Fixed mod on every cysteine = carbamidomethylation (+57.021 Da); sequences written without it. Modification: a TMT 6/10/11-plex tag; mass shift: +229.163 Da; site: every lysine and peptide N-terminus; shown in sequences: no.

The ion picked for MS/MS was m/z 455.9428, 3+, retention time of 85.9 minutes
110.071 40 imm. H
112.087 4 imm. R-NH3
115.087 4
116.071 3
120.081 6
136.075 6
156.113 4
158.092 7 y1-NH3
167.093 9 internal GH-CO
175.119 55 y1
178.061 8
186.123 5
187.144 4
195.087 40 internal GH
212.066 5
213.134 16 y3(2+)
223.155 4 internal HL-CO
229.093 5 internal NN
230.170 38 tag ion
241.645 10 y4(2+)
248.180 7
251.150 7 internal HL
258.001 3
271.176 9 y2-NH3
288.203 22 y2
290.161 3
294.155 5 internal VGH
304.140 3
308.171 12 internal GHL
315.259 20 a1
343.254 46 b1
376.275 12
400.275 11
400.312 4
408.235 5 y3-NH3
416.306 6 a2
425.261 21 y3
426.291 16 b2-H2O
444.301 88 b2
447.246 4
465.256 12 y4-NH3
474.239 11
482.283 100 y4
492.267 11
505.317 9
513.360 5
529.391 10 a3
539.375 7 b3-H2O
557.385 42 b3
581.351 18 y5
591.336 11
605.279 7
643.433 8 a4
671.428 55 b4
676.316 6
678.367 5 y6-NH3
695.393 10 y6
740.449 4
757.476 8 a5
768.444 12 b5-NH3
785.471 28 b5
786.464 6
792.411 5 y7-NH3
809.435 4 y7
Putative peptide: ITLNNVGHLR - confident, 99%
PTMs: only the fixed ones
Elemental formula: C57[13C]4H105N18[15N]O16
Calculated monoisotopic mass: 1364.8091 Da
Error: -1.9 ppm
Explained intensity: 83%
Species: Mus musculus

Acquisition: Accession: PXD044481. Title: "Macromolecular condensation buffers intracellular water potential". The sample was taken from Mus musculus. The sample: material: primary lung fibroblasts; tmt channels: control, hypoosmotic, hyperosmotic, low temperature, high temperature (duplicates) mixed in one run. Proteins were cut into peptides with trypsin. The instrument was Q Exactive, and the fragmentation method was HCD.